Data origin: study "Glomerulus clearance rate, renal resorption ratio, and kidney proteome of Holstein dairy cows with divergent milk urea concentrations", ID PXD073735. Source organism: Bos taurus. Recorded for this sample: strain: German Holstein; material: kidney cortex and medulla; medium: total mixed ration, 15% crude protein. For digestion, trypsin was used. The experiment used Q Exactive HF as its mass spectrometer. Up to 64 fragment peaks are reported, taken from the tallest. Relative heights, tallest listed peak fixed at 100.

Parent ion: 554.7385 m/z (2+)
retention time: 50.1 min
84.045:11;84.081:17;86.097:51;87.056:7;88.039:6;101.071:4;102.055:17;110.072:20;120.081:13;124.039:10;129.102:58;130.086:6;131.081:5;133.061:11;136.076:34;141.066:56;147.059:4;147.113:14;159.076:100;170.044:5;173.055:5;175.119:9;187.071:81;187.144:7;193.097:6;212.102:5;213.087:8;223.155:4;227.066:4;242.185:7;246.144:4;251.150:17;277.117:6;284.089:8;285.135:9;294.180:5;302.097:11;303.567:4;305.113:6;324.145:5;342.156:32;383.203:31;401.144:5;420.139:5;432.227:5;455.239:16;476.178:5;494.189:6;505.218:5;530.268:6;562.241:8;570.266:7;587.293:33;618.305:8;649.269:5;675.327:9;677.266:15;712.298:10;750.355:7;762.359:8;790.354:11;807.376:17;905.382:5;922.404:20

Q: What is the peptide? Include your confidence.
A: GEDGYGFHLN
Probability correct: 99%

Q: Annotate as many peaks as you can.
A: 159.076 -> a2 | 187.071 -> b2 | 86.097 -> imm. L/I | 136.076 -> imm. Y | 587.293 -> y5 | 342.156 -> int. GFH | 383.203 -> y3 | 922.404 -> y8 | 110.072 -> imm. H | 102.055 -> imm. E | 251.150 -> int. HL | 807.376 -> y7 | 455.239 -> int. GFHL | 120.081 -> imm. F | 302.097 -> b3 | 133.061 -> y1 | 84.045 -> imm. E-H2O | 790.354 -> y7-NH3 | 285.135 -> int. FH | 284.089 -> b3-H2O | 750.355 -> y6 | 87.056 -> imm. N | 570.266 -> y5-NH3 | 530.268 -> y4 | 88.039 -> imm. D | 905.382 -> y8-NH3 | 173.055 -> int. DG | 505.218 -> int. YGFH | 246.144 -> y2 | 223.155 -> int. HL-CO